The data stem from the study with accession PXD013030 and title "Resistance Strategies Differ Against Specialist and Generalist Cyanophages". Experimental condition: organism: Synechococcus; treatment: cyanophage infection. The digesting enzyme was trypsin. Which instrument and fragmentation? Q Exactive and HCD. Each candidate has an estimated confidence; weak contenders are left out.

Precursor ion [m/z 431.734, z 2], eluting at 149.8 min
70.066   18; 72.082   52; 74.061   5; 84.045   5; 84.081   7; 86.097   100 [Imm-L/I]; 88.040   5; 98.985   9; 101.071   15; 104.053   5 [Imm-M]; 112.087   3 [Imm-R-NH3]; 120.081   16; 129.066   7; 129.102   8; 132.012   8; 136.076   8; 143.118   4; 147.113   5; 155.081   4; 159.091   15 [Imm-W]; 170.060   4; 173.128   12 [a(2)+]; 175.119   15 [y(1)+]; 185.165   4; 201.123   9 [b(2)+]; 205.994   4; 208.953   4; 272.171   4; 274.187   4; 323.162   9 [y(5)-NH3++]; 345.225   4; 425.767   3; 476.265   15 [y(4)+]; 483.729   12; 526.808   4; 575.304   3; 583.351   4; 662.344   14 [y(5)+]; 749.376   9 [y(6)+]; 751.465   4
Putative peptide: LSWGLMR
Match probability: 95%
Other possibilities: none close
Modifications: none
Monoisotopic mass: 861.4531 Da
Intensity explained: 46%
Bond coverage: 4 of 6